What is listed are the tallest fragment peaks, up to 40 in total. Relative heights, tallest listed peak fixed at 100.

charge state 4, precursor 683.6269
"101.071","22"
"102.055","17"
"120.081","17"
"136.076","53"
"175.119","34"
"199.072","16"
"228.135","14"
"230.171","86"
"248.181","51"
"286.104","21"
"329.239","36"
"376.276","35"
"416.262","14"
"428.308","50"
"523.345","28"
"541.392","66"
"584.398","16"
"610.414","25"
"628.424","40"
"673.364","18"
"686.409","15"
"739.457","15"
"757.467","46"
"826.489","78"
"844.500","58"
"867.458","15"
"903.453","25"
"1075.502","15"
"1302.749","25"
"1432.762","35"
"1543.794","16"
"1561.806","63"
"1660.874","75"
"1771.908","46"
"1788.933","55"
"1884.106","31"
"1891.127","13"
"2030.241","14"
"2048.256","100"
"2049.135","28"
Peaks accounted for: y1 (175.119), y3 (416.262), y5 (673.364), y7 (903.453), y9 (1075.502), y10 (1432.762), y11 (1561.806), y12 (1660.874), y13 (1788.933), b1 (329.239), b2 (428.308), b3 (541.392), b4 (628.424), b5 (757.467), b6 (844.500), y11-H2O (1543.794), y13-NH3 (1771.908), b4-H2O (610.414), b5-H2O (739.457), b6-H2O (826.489), int. VQ (228.135), Q immonium (101.071), E immonium (102.055), whole tag (230.171)
First choice: (+229.16)-VVLSESVQVEK(+229.16)GDTEQEIQR
P(correct): 99%
Monoisotopic mass: 2730.4805 Da
Precursor mass error: -0.7 ppm
Share of listed intensity explained: 67%
Bond coverage: 15 of 19
Taxon: Homo sapiens
Measured neutral mass: 2730.478 Da
Stretches of unproven order: G12-D13, T14-E15, Q16-E17, I18-Q19

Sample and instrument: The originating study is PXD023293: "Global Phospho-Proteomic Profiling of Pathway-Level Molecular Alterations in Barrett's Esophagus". Sample from Homo sapiens. Conditions of this sample: material: esophageal biopsy; multiplexed: Barrett's esophagus, paired adjacent normal and non-Barrett's control biopsies. Protein digestion was performed with trypsin. Data were collected on Q Exactive HF-X. The software merged each recognised isotope cluster into one peak at charge 1.